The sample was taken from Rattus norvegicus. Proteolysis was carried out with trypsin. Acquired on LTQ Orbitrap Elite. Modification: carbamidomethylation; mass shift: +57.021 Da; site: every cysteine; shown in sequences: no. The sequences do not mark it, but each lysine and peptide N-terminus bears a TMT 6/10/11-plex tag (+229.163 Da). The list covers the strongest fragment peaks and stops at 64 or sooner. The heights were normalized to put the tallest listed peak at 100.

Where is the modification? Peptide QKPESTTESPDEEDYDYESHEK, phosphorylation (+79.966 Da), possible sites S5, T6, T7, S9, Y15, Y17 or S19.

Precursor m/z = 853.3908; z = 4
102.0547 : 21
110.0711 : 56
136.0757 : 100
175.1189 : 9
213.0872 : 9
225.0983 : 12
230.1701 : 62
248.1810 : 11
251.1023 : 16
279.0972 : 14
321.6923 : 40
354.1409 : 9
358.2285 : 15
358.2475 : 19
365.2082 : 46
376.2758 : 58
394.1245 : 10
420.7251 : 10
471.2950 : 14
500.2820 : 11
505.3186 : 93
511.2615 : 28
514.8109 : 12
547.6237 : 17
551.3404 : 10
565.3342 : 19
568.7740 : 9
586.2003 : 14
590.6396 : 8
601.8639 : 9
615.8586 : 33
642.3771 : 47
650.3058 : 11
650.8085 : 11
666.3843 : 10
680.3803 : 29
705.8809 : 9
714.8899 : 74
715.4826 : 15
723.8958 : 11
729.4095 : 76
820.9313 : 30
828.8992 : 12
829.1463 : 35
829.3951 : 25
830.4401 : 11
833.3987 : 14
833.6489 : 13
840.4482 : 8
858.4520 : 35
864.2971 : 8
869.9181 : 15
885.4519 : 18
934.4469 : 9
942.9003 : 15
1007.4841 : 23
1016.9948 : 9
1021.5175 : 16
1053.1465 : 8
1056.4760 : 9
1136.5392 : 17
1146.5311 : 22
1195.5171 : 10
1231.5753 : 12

Modification at S9 explains b7²⁺ at 615.8586 and b8²⁺ at 680.3803; modification at T7 does not. Evidence: b6²⁺ at 565.3342, b7²⁺ at 615.8586 and b8²⁺ at 680.3803. Fits S9. Does not fit T6. b6²⁺ at 565.3342, b7²⁺ at 615.8586 and b8²⁺ at 680.3803 will fit S9 but will not fit S5. The location is S9: QKPESTTES[Phospho]PDEEDYDYESHEK.

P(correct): 99%
Peaks accounted for: 102.0547 [Imm-E] | 110.0711 [Imm-H] | 136.0757 [Imm-Y] | 213.0872 [PD internal] | 225.0983 [SH internal] | 230.1701 [intact tag] | 251.1023 [DY-CO internal] | 279.0972 [DY internal] | 321.6923 [y3²⁺] | 354.1409 [ESH internal] | 358.2285 [b1] | 358.2475 [b2²⁺] | 365.2082 [y4²⁺] | 376.2758 [y1] | 394.1245 [DYD internal] | 420.7251 [y5-H2O²⁺] | 471.2950 [b4²⁺] | 505.3186 [y2] | 511.2615 [y6²⁺] | 514.8109 [b5²⁺] | 565.3342 [b6²⁺] | 568.7740 [y7²⁺] | 586.2003 [PDEED internal] | 615.8586 [b7²⁺] | 642.3771 [y3] | 650.3058 [y8²⁺] | 650.8085 [y8²⁺ 13C] | 680.3803 [b8²⁺] | 714.8899 [b9-H3PO4²⁺] | 715.4826 [b2] | 729.4095 [y4] | 820.9313 [b11-H3PO4²⁺] | 828.8992 [precursor-H3PO4⁴⁺] | 829.1463 [precursor-H3PO4⁴⁺ 13C] | 829.3951 [precursor-H3PO4⁴⁺ 13C2] | 840.4482 [y5-H2O] | 858.4520 [y5] | 869.9181 [b11²⁺] | 885.4519 [b12-H3PO4²⁺] | 934.4469 [b12²⁺] | 942.9003 [y13²⁺] | 1007.4841 [b14-H3PO4²⁺] | 1021.5175 [y6] | 1056.4760 [b14²⁺] | 1136.5392 [y7] | 1146.5311 [b16-H3PO4²⁺] | 1195.5171 [b16²⁺]